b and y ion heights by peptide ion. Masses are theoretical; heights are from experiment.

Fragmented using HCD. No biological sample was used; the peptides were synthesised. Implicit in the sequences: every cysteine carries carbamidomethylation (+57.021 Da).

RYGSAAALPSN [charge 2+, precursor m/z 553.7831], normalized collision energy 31
[
133.061 (9) [y1]
220.093 (15) [y2]
317.146 (80) [y3]
339.172 (2) [b7^2]
430.230 (4) [y4]
535.262 (1) [b5]
606.299 (6) [b6]
677.337 (32) [b7]
790.421 (100) [b8]
974.505 (5) [b10]
]

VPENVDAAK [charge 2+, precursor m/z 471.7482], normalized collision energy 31
[
147.113 (8) [y1]
197.128 (3) [b2]
218.150 (3) [y2]
289.187 (10) [y3]
404.214 (6) [y4]
422.214 (100) [y8^2]
440.214 (3) [b4]
503.282 (4) [y5]
617.325 (21) [y6]
654.309 (3) [b6]
746.368 (24) [y7]
843.421 (19) [y8]
]

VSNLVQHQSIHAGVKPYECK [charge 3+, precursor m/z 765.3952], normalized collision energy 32
[
147.113 (18) [y1]
187.108 (16) [b2]
301.151 (66) [b3]
307.143 (72) [y2]
414.235 (57) [b4]
436.186 (13) [y3]
513.303 (9) [b5]
526.266 (13) [y9^2]
594.795 (41) [y10^2]
622.331 (29) [b11^2]
657.849 (17) [b12^2]
686.360 (16) [b13^2]
694.853 (11) [y12^2]
696.302 (100) [y5]
735.894 (12) [b14^2]
758.882 (24) [y13^2]
799.942 (18) [b15^2]
824.397 (40) [y6]
827.412 (92) [y14^2]
891.441 (46) [y15^2]
906.479 (8) [b8]
923.466 (10) [y7]
940.975 (71) [y16^2]
980.487 (44) [y8]
993.511 (17) [b9]
994.521 (16) [b18^2]
997.517 (24) [y17^2]
1051.524 (39) [y9]
1054.539 (22) [y18^2]
1074.536 (8) [b19^2]
1098.055 (9) [y19^2]
1106.595 (19) [b10]
1188.583 (24) [y10]
1314.691 (8) [b12]
1388.699 (11) [y12]
]

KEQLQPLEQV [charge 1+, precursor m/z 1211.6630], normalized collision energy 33
[
246.145 (13) [y2]
258.145 (10) [b2]
375.187 (10) [y3]
386.203 (28) [b3]
499.287 (28) [b4]
585.324 (100) [y5]
627.346 (95) [b5]
713.383 (13) [y6]
724.399 (11) [b6]
837.483 (22) [b7]
966.525 (29) [b8]
1094.584 (15) [b9]
]

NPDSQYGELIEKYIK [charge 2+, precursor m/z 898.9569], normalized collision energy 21
[
147.113 (21) [y1]
212.103 (12) [b2]
260.197 (12) [y2]
327.130 (12) [b3]
414.162 (12) [b4]
423.260 (21) [y3]
542.221 (16) [b5]
551.355 (24) [y4]
680.398 (18) [y5]
705.284 (26) [b6]
735.896 (56) [y12^2]
762.305 (3) [b7]
769.362 (27) [b13^2]
793.409 (100) [y13^2]
825.904 (51) [b14^2]
841.935 (62) [y14^2]
906.566 (19) [y7]
1004.432 (8) [b9]
1092.630 (37) [y9]
1117.516 (11) [b10]
1246.559 (12) [b11]
1255.693 (19) [y10]
1374.654 (4) [b12]
1470.784 (5) [y12]
1537.717 (3) [b13]
1650.801 (9) [b14]
]

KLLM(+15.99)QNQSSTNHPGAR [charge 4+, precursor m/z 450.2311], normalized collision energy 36
[
175.119 (10) [y1]
200.619 (11) [y4^2]
242.186 (4) [b2]
246.156 (2) [y2]
269.148 (7) [y5^2]
303.178 (11) [y3]
326.170 (5) [y6^2]
355.270 (15) [b3]
372.707 (2) [b6^2]
376.694 (6) [y7^2]
400.230 (100) [y4]
420.210 (13) [y8^2]
463.726 (8) [y9^2]
502.306 (6) [b4]
537.289 (15) [y5]
630.364 (4) [b5]
651.332 (10) [y6]
744.407 (2) [b6]
752.380 (5) [y7]
839.412 (5) [y8]
926.444 (3) [y9]
]

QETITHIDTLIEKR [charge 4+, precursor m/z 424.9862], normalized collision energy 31
[
152.111 (3) [y2^2]
175.119 (30) [y1]
216.632 (2) [y3^2]
258.108 (2) [b2]
273.174 (19) [y4^2]
303.214 (48) [y2]
329.716 (6) [y5^2]
359.156 (1) [b3]
375.552 (27) [y9^3]
380.240 (18) [y6^2]
409.235 (48) [y10^3]
412.219 (1) [b7^2]
432.257 (100) [y3]
437.753 (14) [y7^2]
446.930 (12) [y11^3]
480.612 (16) [y12^3]
494.295 (26) [y8^2]
508.275 (2) [b13^3]
520.256 (1) [b9^2]
545.341 (75) [y4]
562.825 (33) [y9^2]
613.349 (42) [y10^2]
658.425 (11) [y5]
669.891 (4) [y11^2]
720.414 (2) [y12^2]
759.472 (9) [y6]
874.499 (18) [y7]
987.583 (13) [y8]
]

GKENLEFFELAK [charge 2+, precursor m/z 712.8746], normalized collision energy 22
[
186.124 (100) [b2]
754.413 (50) [y6]
883.456 (100) [y7]
1239.626 (100) [y10]
]

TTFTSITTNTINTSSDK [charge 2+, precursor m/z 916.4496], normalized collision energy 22
[
147.113 (20) [y1]
203.103 (10) [b2]
349.172 (20) [y3]
350.171 (20) [b3]
436.204 (30) [y4]
451.219 (30) [b4]
537.251 (20) [y5]
538.251 (20) [b5]
651.294 (50) [y6]
752.383 (10) [b7]
764.378 (20) [y7]
815.402 (20) [y15^2]
865.426 (20) [y8]
979.469 (30) [y9]
1080.517 (40) [y10]
1181.564 (100) [y11]
1294.649 (20) [y12]
1295.648 (50) [b12]
1381.681 (20) [y13]
1483.728 (30) [b14]
]

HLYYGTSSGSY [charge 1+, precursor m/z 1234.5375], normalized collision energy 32
[
182.081 (2) [y1]
251.150 (100) [b2]
269.113 (3) [y2]
413.167 (5) [y4]
414.214 (66) [b3]
500.199 (6) [y5]
577.277 (28) [b4]
601.246 (3) [y6]
634.298 (14) [b5]
658.268 (7) [y7]
735.346 (10) [b6]
821.331 (18) [y8]
822.378 (7) [b7]
909.410 (4) [b8]
984.395 (9) [y9]
1053.464 (24) [b10]
]

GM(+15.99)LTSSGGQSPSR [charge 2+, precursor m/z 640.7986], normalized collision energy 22
[
175.119 (5) [y1]
205.064 (68) [b2]
262.151 (2) [y2]
318.148 (45) [b3]
359.204 (35) [y3]
419.196 (57) [b4]
446.236 (38) [y4]
482.228 (3) [y10^2]
506.228 (14) [b5]
538.770 (30) [y11^2]
574.294 (7) [y5]
593.260 (18) [b6]
612.288 (6) [y12^2]
631.316 (23) [y6]
650.281 (6) [b7]
688.337 (60) [y7]
707.303 (3) [b8]
775.369 (59) [y8]
835.361 (17) [b9]
862.401 (100) [y9]
922.393 (18) [b10]
963.449 (85) [y10]
1076.533 (47) [y11]
1106.478 (3) [b12]
]

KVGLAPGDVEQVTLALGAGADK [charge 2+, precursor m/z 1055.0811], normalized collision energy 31
[
147.113 (8) [y1]
228.171 (2) [b2]
262.140 (11) [y2]
285.192 (3) [b3]
333.177 (4) [y3]
390.198 (20) [y4]
398.276 (14) [b4]
461.235 (9) [y5]
469.313 (54) [b5]
518.257 (39) [y6]
631.341 (23) [y7]
647.854 (6) [b13^2]
702.378 (23) [y8]
704.396 (4) [b14^2]
738.414 (16) [b8]
739.914 (7) [b15^2]
815.462 (9) [y9]
820.928 (39) [y17^2]
837.483 (5) [b9]
856.447 (9) [y18^2]
916.510 (23) [y10]
941.499 (3) [y20^2]
982.028 (4) [b21^2]
991.034 (3) [y21^2]
1015.578 (11) [y11]
1094.584 (6) [b11]
1143.637 (11) [y12]
1193.652 (8) [b12]
1272.679 (12) [y13]
1294.700 (3) [b13]
1371.748 (12) [y14]
1407.784 (8) [b14]
1478.821 (12) [b15]
1486.775 (4) [y15]
1543.796 (9) [y16]
1591.905 (12) [b16]
1640.849 (100) [y17]
1711.886 (19) [y18]
1719.964 (5) [b18]
1848.023 (3) [b20]
1881.992 (4) [y20]
]

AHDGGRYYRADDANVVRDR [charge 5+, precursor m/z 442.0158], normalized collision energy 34
[
175.119 (100) [y1]
209.103 (53) [b2]
273.161 (5) [y4^2]
290.146 (14) [y2]
322.696 (7) [y5^2]
324.130 (7) [b3]
379.717 (16) [y6^2]
415.236 (79) [y7^2]
446.247 (4) [y3]
459.869 (18) [b12^3]
472.749 (51) [y8^2]
483.548 (5) [b13^3]
483.911 (14) [y12^3]
530.263 (42) [y9^2]
538.266 (35) [y13^3]
545.315 (4) [y4]
565.781 (26) [y10^2]
689.300 (7) [b12^2]
]